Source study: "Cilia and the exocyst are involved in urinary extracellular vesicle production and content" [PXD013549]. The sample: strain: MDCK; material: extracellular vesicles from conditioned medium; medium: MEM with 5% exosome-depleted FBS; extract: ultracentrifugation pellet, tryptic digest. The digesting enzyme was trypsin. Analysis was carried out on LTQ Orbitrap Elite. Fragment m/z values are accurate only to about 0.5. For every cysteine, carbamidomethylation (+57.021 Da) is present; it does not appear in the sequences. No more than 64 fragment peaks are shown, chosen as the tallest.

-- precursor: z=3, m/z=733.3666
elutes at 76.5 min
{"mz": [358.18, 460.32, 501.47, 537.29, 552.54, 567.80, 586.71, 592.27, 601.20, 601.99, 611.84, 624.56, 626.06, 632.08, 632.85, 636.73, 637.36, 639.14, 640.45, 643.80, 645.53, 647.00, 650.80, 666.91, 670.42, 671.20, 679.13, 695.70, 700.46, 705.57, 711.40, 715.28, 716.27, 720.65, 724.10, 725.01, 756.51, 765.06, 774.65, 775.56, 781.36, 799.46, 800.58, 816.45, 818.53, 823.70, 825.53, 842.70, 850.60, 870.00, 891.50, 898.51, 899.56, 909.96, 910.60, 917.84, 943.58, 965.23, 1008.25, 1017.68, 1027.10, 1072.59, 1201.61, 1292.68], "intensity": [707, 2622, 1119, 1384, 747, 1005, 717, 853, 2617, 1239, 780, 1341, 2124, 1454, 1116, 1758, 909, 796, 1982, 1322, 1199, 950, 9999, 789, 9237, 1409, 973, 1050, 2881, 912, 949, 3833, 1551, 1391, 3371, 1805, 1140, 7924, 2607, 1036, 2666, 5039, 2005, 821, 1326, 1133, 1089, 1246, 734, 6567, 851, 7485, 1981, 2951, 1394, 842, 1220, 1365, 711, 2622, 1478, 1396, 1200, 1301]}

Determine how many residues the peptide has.
Residues: 19.

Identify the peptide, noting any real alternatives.
TEEQRAEVEEVVEPLPSEK
Probability: 0.99

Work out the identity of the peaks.
- 460.32: y4
- 670.42: y6 +PL
- 799.46: y7 +E
- 898.51: y8 +V
- 715.28: b6
- 358.18: b6++
- 943.58: b8 +EV
- 1072.59: b9 +E
- 1201.61: b10 +E
- 601.20: b10++
- 650.80: b11++ +V
- 700.46: b12++ +V
- 765.06: b13++ +E
- 870.00: b15++ +PL
- 592.27: b10-H2O++
- 1017.68: b18-H2O++
- 816.45: a7
- 716.27: b6 isotope
- 800.58: y7 isotope
- 899.56: y8 isotope

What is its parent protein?
A kinase-anchoring proteins AKAP-5 and AKAP-12 calmodulin (CaM)-binding domain-containing protein (A0A8C0MW20), residues 407 to 425; number of other genes with the same peptide: 4.